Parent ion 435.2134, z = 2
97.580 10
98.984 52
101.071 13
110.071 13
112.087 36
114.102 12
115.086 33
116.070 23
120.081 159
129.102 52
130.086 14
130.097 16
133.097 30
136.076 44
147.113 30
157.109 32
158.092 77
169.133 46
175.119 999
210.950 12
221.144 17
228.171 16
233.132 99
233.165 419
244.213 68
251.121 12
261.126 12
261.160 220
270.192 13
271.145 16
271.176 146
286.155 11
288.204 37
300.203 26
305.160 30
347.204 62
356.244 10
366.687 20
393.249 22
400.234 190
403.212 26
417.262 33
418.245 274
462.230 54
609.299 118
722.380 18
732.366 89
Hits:
#1 M(+15.99)LFDTAR: almost certain, 99%
PTMs: oxidation on M1
Error: +1.1 ppm
Matched intensity: 62%
Cleavages seen: 5 of 6
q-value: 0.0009
Marked peaks:
| m/z | ion |
|---|---|
| 175.12 | y1 |
| 233.17 | internal-LF-CO |
| 261.16 | internal-LF |
| 120.08 | imm F |
| 609.30 | y5 |
| 233.13 | a2 |
| 158.09 | y1-NH3 |
| 347.20 | y3 |
| 462.23 | y4 |
| 112.09 | imm R-NH3 |
| 157.11 | y1-H2O |
| 403.21 | prec-CH4SO 2+ |
| 722.38 | y6 |
| 261.13 | b2 |

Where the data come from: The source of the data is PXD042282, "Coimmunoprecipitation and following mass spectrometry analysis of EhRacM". Material from Entamoeba histolytica HM-1:IMSS was analysed. DSP crosslinking, anti-HA agarose immunoprecipitation, HA-peptide elution; SP3 cleanup, reduction/alkylation, on-bead trypsin digestion; nanoLC C18 reverse-phase, Orbitrap Fusion Lumos DDA with HCD; Mascot/Scaffold search. Sample details: strain: HM-1:IMSS; material: trophozoites; genotype: empty vector (pEhEx-HA mock); treatment: DSP crosslinking; medium: BIS medium; extract: anti-HA co-immunoprecipitation eluate. The enzyme used for digestion was trypsin. Spectra from Orbitrap Fusion Lumos.